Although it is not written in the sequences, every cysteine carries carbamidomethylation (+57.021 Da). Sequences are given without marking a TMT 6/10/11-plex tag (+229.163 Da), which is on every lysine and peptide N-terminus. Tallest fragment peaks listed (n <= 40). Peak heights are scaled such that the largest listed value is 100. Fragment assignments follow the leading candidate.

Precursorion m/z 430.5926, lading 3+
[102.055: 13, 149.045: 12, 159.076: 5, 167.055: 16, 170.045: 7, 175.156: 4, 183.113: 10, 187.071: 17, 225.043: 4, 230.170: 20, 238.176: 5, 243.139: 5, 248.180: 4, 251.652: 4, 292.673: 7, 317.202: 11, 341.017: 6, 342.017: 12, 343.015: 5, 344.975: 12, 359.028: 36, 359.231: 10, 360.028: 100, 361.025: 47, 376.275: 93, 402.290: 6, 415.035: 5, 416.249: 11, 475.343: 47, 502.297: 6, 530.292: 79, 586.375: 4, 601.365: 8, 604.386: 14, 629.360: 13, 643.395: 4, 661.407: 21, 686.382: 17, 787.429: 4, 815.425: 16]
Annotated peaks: {"y1+ +K": 376.275, "y2+ +V": 475.343, "y2++": 238.176, "y3+ +E": 604.386, "y4+ +G": 661.407, "b1+ +W": 416.249, "b2+ +N": 530.292, "b3+ +V": 629.360, "b4+ +G": 686.382, "b5+ +E": 815.425, "y3-H2O+": 586.375, "y4-H2O+": 643.395, "a2+": 502.297, "a3+": 601.365, "a5+": 787.429, "int(GE-CO)": 159.076, "int(GE)": 187.071, "Imm-E": 102.055, "cleaved tag": 230.170}
Likeliest peptide: WNVGEVK (high, 99%)
Modified residues: only the fixed ones | Error: +1.1 ppm | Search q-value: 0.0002 | Species: Oceanidesulfovibrio marinus | Precursor neutral mass: 1288.756 Da

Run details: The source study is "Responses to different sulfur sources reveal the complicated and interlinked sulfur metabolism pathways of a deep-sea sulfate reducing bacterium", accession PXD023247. The sample derives from Oceanidesulfovibrio marinus. Recorded for this sample: run type: fraction series; strain: CS1; material: cells. Cleaved with trypsin. Measured on Q Exactive Plus (HCD).